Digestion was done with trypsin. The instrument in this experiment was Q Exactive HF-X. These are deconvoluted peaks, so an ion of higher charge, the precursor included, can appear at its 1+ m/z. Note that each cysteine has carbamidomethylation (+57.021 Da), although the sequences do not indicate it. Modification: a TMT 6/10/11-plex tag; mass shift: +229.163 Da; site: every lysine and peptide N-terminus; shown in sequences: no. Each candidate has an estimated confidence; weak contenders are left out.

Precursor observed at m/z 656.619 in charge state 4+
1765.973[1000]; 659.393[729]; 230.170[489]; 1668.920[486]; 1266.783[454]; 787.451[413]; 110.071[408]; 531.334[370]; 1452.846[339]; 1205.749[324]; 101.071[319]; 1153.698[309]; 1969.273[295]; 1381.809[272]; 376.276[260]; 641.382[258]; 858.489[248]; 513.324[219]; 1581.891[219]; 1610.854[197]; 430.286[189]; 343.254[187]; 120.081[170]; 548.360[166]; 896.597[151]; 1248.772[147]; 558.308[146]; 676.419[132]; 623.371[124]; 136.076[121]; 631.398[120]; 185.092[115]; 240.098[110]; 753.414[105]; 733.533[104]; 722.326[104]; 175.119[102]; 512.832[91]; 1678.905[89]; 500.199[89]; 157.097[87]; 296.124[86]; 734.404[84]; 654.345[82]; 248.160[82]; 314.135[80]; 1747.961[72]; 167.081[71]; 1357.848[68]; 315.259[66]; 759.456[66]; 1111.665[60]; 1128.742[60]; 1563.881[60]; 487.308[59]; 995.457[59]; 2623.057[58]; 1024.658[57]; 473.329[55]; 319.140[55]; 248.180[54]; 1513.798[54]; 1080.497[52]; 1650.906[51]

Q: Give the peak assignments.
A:
y1 +K	376.276
y2 +K	733.533
y3 +Y	896.597
y4 +Q	1024.658
y4^2+	512.832
y5 +E	1153.698
y6 +L	1266.783
y7 +D	1381.809
y8 +A	1452.846
y9 +E	1581.891
y10 +S	1668.920
y11 +P	1765.973
b1 +I	343.254
b2 +S	430.286
b3 +T	531.334
b4 +Q	659.393
b5 +Q	787.451
b6 +A	858.489
y6-H2O	1248.772
y9-H2O	1563.881
y10-H2O	1650.906
y11-H2O	1747.961
b3-H2O	513.324
b4-H2O	641.382
a1	315.259
a4	631.398
a5	759.456
internal PS-CO	157.097
internal PS-H2O	167.081
internal PS	185.092
internal PSE-H2O	296.124
internal PSE	314.135
internal PSEAD	500.199
immonium Q	101.071
immonium Y	136.076
intact tag	230.170

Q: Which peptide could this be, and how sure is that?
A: ISTQQAPSEADLEQYKK, almost certain, 99%